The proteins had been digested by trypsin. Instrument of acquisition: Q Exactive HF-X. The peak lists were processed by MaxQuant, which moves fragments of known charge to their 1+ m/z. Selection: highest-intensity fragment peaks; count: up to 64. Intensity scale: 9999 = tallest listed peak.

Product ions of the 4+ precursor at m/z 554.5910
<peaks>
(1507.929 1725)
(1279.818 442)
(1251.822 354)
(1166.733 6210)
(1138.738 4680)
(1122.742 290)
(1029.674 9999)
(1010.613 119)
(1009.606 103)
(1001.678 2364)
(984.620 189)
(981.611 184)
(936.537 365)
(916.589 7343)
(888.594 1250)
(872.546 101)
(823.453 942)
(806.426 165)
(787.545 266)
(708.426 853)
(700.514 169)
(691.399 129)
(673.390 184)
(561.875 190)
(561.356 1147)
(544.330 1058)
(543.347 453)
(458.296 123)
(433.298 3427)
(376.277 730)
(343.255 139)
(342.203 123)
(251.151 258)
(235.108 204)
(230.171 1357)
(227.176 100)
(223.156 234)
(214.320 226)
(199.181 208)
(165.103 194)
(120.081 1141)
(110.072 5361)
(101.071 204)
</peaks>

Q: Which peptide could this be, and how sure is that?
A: [TMT6plex]-LK[TMT6plex]SELHLLDFQGK[TMT6plex], confident, 99%

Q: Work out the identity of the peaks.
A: 101.07 [imm(Q)] | 110.07 [imm(H)] | 120.08 [imm(F)] | 199.18 [internal-LL-CO] | 223.16 [internal-LH-CO] | 227.18 [internal-LL] | 230.17 [tag ion] | 251.15 [internal-LH] | 342.20 [internal-LLD] | 343.26 [b(1)] | 376.28 [y(1)] | 433.30 [y(2)] | 543.35 [y(3)-H2O] | 544.33 [y(3)-NH3] | 561.36 [y(3)] | 691.40 [y(4)-NH3] | 700.51 [b(2)] | 708.43 [y(4)] | 787.55 [b(3)] | 806.43 [y(5)-NH3] | 823.45 [y(5)] | 888.59 [a(4)] | 916.59 [b(4)] | 936.54 [y(6)] | 1001.68 [a(5)] | 1029.67 [b(5)] | 1138.74 [a(6)] | 1166.73 [b(6)] | 1251.82 [a(7)] | 1279.82 [b(7)] | 1507.93 [b(9)]

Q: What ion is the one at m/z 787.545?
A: The signal at m/z 787.545 is annotated b(3): the first 3 residues (LKS), charge 1+.